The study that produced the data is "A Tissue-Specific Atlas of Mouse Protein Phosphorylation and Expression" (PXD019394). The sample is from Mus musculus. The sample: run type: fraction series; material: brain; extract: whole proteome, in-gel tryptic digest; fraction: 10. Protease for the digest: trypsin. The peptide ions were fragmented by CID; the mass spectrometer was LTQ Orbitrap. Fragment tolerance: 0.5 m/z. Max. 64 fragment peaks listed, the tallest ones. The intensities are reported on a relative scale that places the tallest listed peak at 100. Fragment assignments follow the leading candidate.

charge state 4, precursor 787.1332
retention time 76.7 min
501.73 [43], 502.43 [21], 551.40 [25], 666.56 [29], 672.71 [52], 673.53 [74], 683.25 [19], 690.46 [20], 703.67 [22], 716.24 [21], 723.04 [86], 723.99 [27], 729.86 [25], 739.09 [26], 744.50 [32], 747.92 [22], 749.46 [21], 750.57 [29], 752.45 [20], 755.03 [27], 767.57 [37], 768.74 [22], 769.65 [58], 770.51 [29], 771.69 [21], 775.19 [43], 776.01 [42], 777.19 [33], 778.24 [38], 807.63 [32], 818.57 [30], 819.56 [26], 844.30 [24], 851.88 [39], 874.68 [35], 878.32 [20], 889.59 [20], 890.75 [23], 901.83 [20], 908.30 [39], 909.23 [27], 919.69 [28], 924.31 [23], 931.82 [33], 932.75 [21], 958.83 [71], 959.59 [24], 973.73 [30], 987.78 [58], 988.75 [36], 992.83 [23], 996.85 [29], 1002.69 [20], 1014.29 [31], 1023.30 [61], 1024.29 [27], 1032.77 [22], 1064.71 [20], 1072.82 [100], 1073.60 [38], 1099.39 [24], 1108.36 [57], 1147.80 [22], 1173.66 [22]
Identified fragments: y15^2 at 908.30, y16^2 at 958.83, y17^2 at 1023.30, y18^2 at 1072.82, y19^2 at 1108.36, b6 at 690.46, b7 at 818.57, b9 at 1002.69, b9^2 at 501.73, b10^2 at 551.40, b12^2 at 666.56, b15^2 at 851.88
Shortlist:
1. RLEAGYQIAVETEQIGQEM[Oxidation]LENLSHDR, 90%
Elemental formula: C132H213N39O48S
Monoisotopic mass: 3144.5146 Da
Error: -3.5 ppm
Backbone bonds with an ion: 8 of 26
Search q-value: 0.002
Protein match: Vesicle transport through interaction with t-SNAREs homolog 1A (Vti1a, O89116)
Protein's organism: Mus musculus
Measured neutral mass: 3144.504 Da